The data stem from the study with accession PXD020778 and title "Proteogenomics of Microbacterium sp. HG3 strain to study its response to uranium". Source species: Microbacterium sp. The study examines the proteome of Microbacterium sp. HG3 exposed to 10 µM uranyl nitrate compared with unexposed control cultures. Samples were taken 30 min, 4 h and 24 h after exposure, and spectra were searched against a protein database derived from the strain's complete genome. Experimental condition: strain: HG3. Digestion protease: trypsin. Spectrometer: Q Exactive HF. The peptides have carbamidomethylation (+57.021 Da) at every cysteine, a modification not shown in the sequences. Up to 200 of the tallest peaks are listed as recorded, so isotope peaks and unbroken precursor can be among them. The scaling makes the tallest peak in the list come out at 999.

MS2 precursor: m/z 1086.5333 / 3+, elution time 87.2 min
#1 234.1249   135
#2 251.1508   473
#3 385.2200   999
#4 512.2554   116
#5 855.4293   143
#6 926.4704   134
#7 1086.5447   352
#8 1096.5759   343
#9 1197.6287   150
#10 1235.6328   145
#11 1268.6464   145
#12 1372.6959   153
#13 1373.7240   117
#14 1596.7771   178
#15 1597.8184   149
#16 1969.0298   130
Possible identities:
1. LHPELQGQDSPTQMVGAAEATGLATIEHAER (confidence 90%)
Theoretical neutral mass: 3256.5783 Da
Backbone bonds with an ion: 8 of 30
Measured neutral mass: 3256.578 Da
Assignments:
y_4	512.26
y_7	855.43
y_8	926.47
y_10	1096.58
y_11	1197.63
y_12	1268.65
y_16	1596.78
b_2	251.15